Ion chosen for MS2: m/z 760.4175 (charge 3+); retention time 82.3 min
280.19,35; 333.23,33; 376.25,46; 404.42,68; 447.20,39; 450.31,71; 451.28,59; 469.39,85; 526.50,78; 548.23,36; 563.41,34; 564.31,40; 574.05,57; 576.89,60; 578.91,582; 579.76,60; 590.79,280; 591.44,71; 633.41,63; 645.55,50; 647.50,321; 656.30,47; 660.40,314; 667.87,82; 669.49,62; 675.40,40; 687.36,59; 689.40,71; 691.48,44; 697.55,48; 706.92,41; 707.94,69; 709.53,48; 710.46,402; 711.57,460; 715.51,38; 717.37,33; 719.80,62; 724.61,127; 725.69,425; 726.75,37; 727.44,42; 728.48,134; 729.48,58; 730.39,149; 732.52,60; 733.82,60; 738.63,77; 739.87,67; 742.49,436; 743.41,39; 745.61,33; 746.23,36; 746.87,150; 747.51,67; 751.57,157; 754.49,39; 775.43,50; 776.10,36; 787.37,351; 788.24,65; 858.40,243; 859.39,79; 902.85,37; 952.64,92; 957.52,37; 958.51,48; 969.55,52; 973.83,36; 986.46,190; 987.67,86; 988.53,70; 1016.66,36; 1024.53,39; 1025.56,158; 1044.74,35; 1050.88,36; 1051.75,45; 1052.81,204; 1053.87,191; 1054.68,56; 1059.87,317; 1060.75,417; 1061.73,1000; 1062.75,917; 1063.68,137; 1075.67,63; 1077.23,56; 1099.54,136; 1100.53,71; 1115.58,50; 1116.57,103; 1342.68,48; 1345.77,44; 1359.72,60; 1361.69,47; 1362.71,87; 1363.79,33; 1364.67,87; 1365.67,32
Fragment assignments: 333.23 = y3; 376.25 = b1; 447.20 = y4; 469.39 = b3²⁺; 590.79 = b5²⁺; 633.41 = y5; 647.50 = b6²⁺; 711.57 = b7²⁺; 730.39 = y6; 746.87 = b8²⁺; 775.43 = b9²⁺; 787.37 = y7; 788.24 = y7 13C; 858.40 = y8; 859.39 = y8 13C; 952.64 = y14²⁺; 986.46 = y9; 1024.53 = b13²⁺; 1051.75 = b4; 1052.81 = b14²⁺; 1099.54 = y10; 1100.53 = y10 13C; 1342.68 = y12
Putative peptide: [TMTpro]-AK[TMTpro]ENELQAGPWNTGR (confidence 99%)
Chemical formula: C87[13C]14H161N25[15N]4O30
Matched intensity: 26%
Bonds covered: 13 of 14

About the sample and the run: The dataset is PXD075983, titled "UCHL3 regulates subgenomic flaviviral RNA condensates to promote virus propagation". The sample originates from Homo sapiens. Recorded for this sample: strain: HEK293; material: streptavidin pulldown of cell lysate; extract: biotinylated proteins (BASU proximity labelling, streptavidin enrichment); mixed conditions: ZIKV sfRNA-BoxB or control RNA motif, Zika virus or mock infection. Proteins were proteolysed with trypsin. The spectra come from Q Exactive HF, and fragmentation was by CID. The fragment scans are low resolution (about ±0.5 m/z).